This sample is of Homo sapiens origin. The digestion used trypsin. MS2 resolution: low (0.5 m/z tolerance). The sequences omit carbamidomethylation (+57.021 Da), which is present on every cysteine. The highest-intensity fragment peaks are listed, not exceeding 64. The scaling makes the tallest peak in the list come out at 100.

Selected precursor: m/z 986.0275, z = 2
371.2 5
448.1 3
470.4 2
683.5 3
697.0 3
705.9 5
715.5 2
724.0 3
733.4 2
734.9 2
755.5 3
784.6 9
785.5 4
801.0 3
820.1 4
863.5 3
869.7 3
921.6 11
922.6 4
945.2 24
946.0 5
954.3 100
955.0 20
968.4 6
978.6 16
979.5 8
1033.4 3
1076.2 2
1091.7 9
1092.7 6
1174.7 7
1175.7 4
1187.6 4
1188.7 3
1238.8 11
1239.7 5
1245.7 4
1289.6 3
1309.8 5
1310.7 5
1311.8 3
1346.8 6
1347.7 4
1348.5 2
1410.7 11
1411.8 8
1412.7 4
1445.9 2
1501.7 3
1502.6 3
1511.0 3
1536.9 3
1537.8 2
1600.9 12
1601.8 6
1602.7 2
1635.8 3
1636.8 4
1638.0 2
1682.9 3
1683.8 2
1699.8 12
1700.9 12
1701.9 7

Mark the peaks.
{"y3": 371.2, "y4": 470.4, "y6": 683.5, "y7": 784.6, "y8": 921.6, "y9": 978.6, "y10": 1091.7, "y11": 1238.8, "y12": 1309.8, "y13": 1410.7, "y13++": 705.9, "y14++": 755.5, "b7": 733.4, "b11": 1187.6, "b14": 1501.7, "b15": 1600.9, "b16": 1699.8, "b7-H2O": 715.5, "b8-NH3": 863.5, "b10-NH3": 1033.4, "b16-NH3": 1682.9, "y7 isotope": 785.5, "y8 isotope": 922.6, "y9 isotope": 979.5, "y10 isotope": 1092.7, "b11 isotope": 1188.7, "y11 isotope": 1239.7, "y12 isotope": 1310.7, "y13 isotope": 1411.8, "b14 isotope": 1502.6, "b15 isotope": 1601.8, "b16-NH3 isotope": 1683.8, "b16 isotope": 1700.9}

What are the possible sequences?
IGYQVTAM[Oxidation]IGHTNVVVPR
Estimated probability: 99%